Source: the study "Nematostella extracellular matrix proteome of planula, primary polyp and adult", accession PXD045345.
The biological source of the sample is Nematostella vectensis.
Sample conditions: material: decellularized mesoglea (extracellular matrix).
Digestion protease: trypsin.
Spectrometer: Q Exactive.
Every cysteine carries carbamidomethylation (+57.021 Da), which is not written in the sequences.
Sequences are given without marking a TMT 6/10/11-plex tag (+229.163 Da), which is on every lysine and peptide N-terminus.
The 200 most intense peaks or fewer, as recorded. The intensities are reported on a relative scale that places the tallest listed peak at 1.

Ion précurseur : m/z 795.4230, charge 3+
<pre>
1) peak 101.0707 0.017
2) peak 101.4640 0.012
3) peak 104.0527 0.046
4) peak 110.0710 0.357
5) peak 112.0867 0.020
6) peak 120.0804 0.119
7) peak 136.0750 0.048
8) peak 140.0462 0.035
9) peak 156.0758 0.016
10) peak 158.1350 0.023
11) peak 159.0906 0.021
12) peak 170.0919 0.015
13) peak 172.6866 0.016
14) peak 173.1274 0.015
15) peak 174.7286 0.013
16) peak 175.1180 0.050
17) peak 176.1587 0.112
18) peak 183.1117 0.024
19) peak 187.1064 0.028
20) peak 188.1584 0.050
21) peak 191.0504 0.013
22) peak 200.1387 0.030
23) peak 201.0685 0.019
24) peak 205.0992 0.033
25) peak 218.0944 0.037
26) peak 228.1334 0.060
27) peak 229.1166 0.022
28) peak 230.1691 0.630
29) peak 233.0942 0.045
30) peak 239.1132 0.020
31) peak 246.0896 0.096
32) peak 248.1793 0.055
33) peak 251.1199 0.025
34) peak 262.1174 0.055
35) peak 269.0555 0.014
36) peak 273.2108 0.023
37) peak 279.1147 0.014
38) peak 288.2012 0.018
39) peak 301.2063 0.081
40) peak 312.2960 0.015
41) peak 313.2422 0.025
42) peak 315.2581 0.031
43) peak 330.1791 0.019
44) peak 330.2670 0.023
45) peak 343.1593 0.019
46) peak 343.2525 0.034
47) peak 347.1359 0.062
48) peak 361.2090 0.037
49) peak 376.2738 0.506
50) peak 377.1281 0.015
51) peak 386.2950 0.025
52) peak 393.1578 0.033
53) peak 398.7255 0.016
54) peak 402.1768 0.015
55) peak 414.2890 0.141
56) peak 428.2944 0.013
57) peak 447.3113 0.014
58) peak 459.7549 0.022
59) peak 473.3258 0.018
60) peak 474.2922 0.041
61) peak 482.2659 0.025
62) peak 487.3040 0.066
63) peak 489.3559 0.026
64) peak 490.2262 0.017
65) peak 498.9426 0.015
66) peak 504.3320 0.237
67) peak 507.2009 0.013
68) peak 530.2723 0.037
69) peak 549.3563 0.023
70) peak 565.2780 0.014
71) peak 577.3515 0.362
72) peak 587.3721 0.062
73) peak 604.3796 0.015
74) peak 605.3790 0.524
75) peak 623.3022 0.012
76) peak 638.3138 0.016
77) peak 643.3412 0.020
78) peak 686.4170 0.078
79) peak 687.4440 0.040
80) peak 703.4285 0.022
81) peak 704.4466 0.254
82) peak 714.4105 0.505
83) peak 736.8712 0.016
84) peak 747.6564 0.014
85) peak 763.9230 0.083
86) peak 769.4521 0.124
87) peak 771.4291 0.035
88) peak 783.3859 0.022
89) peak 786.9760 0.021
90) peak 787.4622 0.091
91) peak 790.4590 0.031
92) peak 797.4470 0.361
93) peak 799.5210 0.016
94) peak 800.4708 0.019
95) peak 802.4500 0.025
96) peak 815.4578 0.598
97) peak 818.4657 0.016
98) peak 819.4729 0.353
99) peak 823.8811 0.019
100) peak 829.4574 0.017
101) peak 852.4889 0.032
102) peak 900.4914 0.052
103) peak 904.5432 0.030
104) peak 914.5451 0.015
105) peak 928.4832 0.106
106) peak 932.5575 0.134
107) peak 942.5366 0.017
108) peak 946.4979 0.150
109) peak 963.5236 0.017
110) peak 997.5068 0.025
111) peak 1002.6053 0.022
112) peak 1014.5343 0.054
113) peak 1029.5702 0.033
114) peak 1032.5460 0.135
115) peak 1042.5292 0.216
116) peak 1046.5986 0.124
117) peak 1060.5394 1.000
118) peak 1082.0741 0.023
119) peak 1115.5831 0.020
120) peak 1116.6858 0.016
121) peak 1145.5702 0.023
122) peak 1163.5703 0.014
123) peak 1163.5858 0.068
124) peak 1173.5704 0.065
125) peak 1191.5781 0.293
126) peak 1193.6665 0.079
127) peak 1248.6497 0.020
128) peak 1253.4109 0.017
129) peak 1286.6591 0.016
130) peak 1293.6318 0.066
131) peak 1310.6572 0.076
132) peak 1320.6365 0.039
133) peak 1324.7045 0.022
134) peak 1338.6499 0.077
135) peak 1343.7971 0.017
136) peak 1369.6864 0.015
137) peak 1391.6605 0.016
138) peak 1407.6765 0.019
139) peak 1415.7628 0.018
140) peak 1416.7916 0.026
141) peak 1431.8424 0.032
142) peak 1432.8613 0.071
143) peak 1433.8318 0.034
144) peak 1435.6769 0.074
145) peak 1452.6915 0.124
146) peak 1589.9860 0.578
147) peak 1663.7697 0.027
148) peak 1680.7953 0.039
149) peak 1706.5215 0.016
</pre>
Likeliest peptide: AIYHTMNMFNLDVTQK (secure, 99%)
Modifications: only the fixed ones
Chemical formula: C101[13C]8H172N24[15N]2O29S2
Calculated mass: 2383.2434 Da
Bond coverage: 15 of 15
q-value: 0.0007
Source protein: V-type proton ATPase subunit a (NEMVEDRAFT_v1g234753, A7S1B9)
Residues: 311-326
Neutral mass: 2383.247 Da
Order not fixed by the main ion series: none
Peak annotations: immonium Q (101.0707), immonium M (104.0527), immonium H (110.0710), immonium F (120.0804), immonium Y (136.0750), internal NL-CO (200.1387), internal TM-CO (205.0992), internal MN-CO (218.0944), internal NL (228.1334), internal LD (229.1166), whole tag (230.1691), internal TM (233.0942), internal HT (239.1132), internal MN (246.0896), internal MF-CO (251.1199), internal FN (262.1174), a1 (273.2108), internal MF (279.1147), b1 (301.2063), internal NLD (343.1593), internal TMN (347.1359), y1 (376.2738), internal MNM (377.1281), a2 (386.2950), internal NMF (393.1578), internal YHT (402.1768), b2 (414.2890), y2-NH3 (487.3040), internal FNLD (490.2262), y2 (504.3320), internal NMFN (507.2009), a3 (549.3563), b3 (577.3515), y3-H2O (587.3721), y3 (605.3790), a4 (686.4170), y4 (704.4466), b4 (714.4105), b11++ (783.3859), a5 (787.4622), b5-H2O (797.4470), y5-NH3 (802.4500), b5 (815.4578), y5 (819.4729), y6-H2O (914.5451), b6-H2O (928.4832), y6 (932.5575), b6 (946.4979), y7-NH3 (1029.5702), a7 (1032.5460), y15++ (1042.5292), y7 (1046.5986), b7 (1060.5394), a8 (1163.5858), b8-H2O (1173.5704), b8 (1191.5781), y8 (1193.6665), a9 (1310.6572), b9-H2O (1320.6365), y9 (1324.7045), b9 (1338.6499), b10 (1452.6915), b12-NH3 (1663.7697), b12 (1680.7953)